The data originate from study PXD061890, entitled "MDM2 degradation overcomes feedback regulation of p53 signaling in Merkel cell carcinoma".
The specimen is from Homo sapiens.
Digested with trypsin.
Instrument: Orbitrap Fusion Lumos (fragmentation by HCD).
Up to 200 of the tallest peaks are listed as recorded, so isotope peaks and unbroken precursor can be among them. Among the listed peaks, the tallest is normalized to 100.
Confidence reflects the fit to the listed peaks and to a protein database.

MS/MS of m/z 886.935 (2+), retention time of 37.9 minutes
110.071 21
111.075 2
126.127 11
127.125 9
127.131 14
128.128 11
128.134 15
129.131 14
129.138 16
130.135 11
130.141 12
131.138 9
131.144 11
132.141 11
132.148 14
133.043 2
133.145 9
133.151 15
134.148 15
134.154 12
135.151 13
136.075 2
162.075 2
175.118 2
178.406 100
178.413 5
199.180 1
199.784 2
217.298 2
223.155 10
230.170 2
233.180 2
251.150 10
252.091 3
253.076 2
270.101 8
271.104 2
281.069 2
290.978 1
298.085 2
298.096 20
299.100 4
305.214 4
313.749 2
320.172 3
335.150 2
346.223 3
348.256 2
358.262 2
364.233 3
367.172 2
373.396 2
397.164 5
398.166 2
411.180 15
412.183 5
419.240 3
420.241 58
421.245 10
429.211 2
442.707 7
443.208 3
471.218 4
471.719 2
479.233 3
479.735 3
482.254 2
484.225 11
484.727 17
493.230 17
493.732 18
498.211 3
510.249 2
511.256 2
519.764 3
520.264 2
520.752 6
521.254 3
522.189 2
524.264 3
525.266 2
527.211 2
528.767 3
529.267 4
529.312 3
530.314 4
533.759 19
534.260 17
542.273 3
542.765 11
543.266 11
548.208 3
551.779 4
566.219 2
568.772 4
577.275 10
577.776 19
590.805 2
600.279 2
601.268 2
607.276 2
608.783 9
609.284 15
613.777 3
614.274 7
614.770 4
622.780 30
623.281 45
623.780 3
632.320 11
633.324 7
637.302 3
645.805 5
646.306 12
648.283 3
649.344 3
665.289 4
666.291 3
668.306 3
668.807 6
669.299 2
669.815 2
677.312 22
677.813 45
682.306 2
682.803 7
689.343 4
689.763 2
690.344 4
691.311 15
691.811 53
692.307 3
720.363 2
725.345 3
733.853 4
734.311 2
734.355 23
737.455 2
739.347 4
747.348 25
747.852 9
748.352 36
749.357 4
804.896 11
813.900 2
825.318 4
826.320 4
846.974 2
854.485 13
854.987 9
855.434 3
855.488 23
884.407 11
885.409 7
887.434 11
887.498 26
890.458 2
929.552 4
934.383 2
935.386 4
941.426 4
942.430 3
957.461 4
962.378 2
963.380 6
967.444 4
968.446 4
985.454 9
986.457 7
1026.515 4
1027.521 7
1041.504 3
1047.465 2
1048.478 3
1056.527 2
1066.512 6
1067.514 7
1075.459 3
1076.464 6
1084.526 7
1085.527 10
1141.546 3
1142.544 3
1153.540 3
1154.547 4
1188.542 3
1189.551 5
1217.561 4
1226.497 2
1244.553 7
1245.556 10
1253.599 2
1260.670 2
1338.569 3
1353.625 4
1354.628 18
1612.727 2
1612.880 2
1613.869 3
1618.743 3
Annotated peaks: 529.312 y4, 689.343 y5 +C[Carbamidomethyl], 1026.515 y8 +HTV, 1141.546 y9 +D, 1353.625 y11 +PD, 677.312 y11^2, 420.241 b1 +[TMTpro]-D, 632.320 b3 +PD, 747.348 b4 +D, 884.407 b5 +H, 985.454 b6 +T, 493.230 b6^2, 1084.526 b7 +V, 542.765 b7^2, 1244.553 b8 +C[Carbamidomethyl], 622.780 b8^2, 691.311 b9^2 +H, 668.306 y11-H2O^2, 967.444 b6-H2O, 484.225 b6-H2O^2, 1066.512 b7-H2O, 533.759 b7-H2O^2, 613.777 b8-H2O^2, 682.306 b9-H2O^2, 957.461 a6, 1056.527 a7, 364.233 int HLL, 397.164 int VC[Carbamidomethyl]H, 411.180 int C[Carbamidomethyl]HL, 498.211 int HTVC[Carbamidomethyl], 510.249 int VC[Carbamidomethyl]HL, 524.264 int C[Carbamidomethyl]HLL, 566.219 int PDDHT, 665.289 int PDDHTV, 110.071 imm H, 133.043 imm C(cam), 305.214 whole tag, 126.127 reporter, 127.125 reporter, 127.131 reporter, 128.128 reporter, 128.134 reporter, 129.131 reporter, 129.138 reporter, 130.135 reporter, 130.141 reporter, 131.138 reporter, 131.144 reporter, 132.141 reporter, 132.148 reporter, 133.145 reporter, 133.151 reporter, 134.148 reporter, 134.154 reporter, 135.151 reporter, 111.075 imm H isotope, 398.166 int VC[Carbamidomethyl]H isotope, 412.183 int C[Carbamidomethyl]HL isotope, 421.245 b1 isotope, 493.732 b6^2 isotope, 525.266 int C[Carbamidomethyl]HLL isotope, 534.260 b7-H2O^2 isotope, 543.266 b7^2 isotope, 623.281 b8^2 isotope, 623.780 b8^2 2nd isotope, 633.324 b3 isotope, 885.409 b5 isotope, 968.446 b6-H2O isotope, 986.457 b6 isotope, 1067.514 b7-H2O isotope, 1142.544 y9 isotope, 1245.556 b8 isotope
Suggested sequence: [TMTpro]-DPDDHTVC[Carbamidomethyl]HLLF
Confidence in the match: firm, 99%
Other candidates: nothing close
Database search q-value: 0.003
Protein match: NADH-cytochrome b5 reductase 3 (CYB5R3, P00387)
Taxon: Homo sapiens
Neutral mass: 1771.855 Da
Cleavage: one end was not made by the enzyme
Order taken from the database: P2-D3, L10-F12